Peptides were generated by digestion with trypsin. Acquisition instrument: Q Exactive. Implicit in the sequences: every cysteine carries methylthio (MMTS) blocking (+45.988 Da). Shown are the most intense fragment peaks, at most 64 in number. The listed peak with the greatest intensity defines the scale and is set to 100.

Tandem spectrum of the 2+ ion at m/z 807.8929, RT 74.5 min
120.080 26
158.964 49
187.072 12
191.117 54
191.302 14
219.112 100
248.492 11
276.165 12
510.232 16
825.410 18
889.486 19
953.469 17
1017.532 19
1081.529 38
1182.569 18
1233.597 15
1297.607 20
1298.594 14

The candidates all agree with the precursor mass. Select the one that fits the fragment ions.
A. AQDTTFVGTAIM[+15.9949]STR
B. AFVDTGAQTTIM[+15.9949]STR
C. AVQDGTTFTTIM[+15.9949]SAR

It's B: AFVDTGAQTTIM[+15.9949]STR.

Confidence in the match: 0.99
Fragment matches: [(219.112, "b(2)"), (191.117, "a(2)"), (1081.529, "y(10)"), (120.080, "immonium F"), (1297.607, "y(12)"), (1017.532, "y(10)-CH4SO"), (825.410, "y(7)"), (1182.569, "y(11)"), (953.469, "y(8)"), (510.232, "y(4)"), (1233.597, "y(12)-CH4SO"), (276.165, "y(2)")]